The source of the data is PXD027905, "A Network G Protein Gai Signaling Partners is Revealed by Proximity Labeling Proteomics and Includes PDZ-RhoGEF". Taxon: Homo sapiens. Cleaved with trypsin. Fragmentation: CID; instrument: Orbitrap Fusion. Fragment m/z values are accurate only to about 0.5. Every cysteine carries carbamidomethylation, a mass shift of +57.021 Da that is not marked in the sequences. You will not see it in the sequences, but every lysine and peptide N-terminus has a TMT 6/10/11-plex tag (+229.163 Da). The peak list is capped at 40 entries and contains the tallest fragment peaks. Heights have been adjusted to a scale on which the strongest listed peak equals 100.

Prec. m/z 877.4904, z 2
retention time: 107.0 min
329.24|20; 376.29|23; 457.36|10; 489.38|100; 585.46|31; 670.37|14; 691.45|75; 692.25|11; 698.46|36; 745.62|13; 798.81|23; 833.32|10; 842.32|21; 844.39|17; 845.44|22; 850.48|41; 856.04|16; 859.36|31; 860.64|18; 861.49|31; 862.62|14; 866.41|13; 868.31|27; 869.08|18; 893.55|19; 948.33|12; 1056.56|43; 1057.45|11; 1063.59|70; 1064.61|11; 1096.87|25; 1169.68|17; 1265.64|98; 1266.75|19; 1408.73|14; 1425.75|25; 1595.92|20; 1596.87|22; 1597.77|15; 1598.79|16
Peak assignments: 376.29 y1+ +K | 489.38 y2+ +L | 691.45 y4+ +SD | 893.55 y6+ +SD | 1056.56 y7+ +Y | 1169.68 y8+ +I | 1425.75 y10+ +QQ | 329.24 b1+ +V | 457.36 b2+ +Q | 698.46 b4+ +QI | 861.49 b5+ +Y | 1063.59 b7+ +SD | 1265.64 b9+ +SD | 1408.73 y10-NH3+ | 670.37 a4+ | 585.46 b3+ or y8++ | 868.31 precursor-H2O++ | 692.25 y4+ isotope | 862.62 b5+ isotope | 1057.45 y7+ isotope | 1064.61 b7+ isotope | 1266.75 b9+ isotope
Candidate sequences:
1. VQQIYSDSDLK - 0.99
Chemical formula: C72[13C]8H130N16[15N]2O25
Calculated monoisotopic mass: 1752.9664 Da
Error: -0.1 ppm
Matched intensity: 67%
Backbone bonds with an ion: 8 of 10
Source protein: E3 ubiquitin-protein ligase MIB1 (MIB1, Q86YT6)
Location: 372-382
Protein's organism: Homo sapiens
Neutral mass: 1752.966 Da
Order not shown by the fragments: S6-D7, S8-D9